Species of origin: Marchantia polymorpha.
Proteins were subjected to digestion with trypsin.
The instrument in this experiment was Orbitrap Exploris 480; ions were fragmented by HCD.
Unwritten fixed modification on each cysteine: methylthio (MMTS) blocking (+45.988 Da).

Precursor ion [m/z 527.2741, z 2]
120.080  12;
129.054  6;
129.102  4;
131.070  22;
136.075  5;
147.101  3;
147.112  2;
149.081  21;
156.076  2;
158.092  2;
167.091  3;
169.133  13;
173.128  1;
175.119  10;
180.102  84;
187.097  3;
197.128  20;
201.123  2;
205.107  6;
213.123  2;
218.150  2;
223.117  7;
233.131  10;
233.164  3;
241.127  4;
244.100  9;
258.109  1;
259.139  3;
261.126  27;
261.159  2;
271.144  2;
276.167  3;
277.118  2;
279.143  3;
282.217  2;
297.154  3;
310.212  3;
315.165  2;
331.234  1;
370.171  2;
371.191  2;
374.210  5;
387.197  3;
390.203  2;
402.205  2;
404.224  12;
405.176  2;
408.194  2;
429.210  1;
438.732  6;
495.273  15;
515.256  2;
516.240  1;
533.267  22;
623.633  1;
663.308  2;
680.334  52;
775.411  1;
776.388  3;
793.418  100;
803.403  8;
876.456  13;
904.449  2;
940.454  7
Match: LM[Oxidation]LFEQTR 99%
Elemental formula: C46H76N12O14S
Theoretical neutral mass: 1052.5325 Da
Intensity explained: 59%
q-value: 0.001
From protein: Mitochondrial import receptor subunit TOM20 (AXG93_154s1690, A0A176VL76)
Taxon: Marchantia polymorpha
Measured neutral mass: 1052.534 Da
Fragment ions: 120.080 -> immonium F, 158.092 -> y1-NH3+, 175.119 -> y1+, 197.128 -> b2-CH4SO+, 233.131 -> a2+, 233.164 -> internal LF-CO, 258.109 -> internal EQ, 259.139 -> y2-NH3+, 261.126 -> b2+, 261.159 -> internal LF, 276.167 -> y2+, 277.118 -> internal FE, 310.212 -> b3-CH4SO+, 374.210 -> b3+, 387.197 -> y3-NH3+, 390.203 -> internal LFE, 404.224 -> y3+, 405.176 -> internal FEQ, 408.194 -> internal M[Oxidation]LF, 495.273 -> precursor-CH4SO++, 515.256 -> y4-H2O+, 516.240 -> y4-NH3+, 533.267 -> y4+, 663.308 -> y5-NH3+, 680.334 -> y5+, 775.411 -> y6-H2O+, 776.388 -> y6-NH3+, 793.418 -> y6+, 876.456 -> y7-CH4SO+, 940.454 -> y7+